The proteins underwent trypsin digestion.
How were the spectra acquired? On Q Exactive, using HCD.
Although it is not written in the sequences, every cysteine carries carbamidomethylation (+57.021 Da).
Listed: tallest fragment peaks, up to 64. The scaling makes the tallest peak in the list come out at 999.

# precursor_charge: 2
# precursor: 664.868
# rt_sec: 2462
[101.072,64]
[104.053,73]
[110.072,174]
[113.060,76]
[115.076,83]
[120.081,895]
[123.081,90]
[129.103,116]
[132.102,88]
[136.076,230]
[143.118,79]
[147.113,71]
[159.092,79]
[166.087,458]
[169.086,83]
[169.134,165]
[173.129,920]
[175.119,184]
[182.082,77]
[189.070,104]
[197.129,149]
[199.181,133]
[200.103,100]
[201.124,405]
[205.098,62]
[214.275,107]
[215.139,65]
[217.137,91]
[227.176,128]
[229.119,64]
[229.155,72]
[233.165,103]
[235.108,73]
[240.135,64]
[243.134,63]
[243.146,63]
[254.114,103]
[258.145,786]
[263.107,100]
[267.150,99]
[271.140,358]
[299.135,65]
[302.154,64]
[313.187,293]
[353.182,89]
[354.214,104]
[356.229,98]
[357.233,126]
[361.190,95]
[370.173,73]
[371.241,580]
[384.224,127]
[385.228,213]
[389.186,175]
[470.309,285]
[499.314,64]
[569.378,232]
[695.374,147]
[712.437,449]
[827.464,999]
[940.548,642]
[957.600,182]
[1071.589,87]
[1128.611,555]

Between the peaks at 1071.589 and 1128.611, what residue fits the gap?
The observed gap, 57.022, agrees with the residue mass of glycine (G), 57.021.

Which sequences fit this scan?
1. SLGMIDEVVPIR | 0.99

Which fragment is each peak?
* 175.119 = y1
* 712.437 = y6
* 827.464 = y7
* 940.548 = y8
* 1071.589 = y9
* 1128.611 = y10
* 201.124 = b2
* 258.145 = b3
* 389.186 = b4
* 240.135 = b3-H2O
* 173.129 = a2
* 361.190 = a4
* 169.134 = internal VP-CO
* 189.070 = internal GM
* 197.129 = internal VP
* 229.119 = internal ID
* 302.154 = internal LGM
* 104.053 = immonium M

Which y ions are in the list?
y1, y6, y7, y8, y9 and y10.

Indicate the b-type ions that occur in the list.
b2, b3 and b4.

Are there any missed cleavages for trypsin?
Missed sites: 0.

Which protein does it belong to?
enoyl-CoA hydratase (JBK99_01710, A0AAN5PZQ4), residues 182 to 193.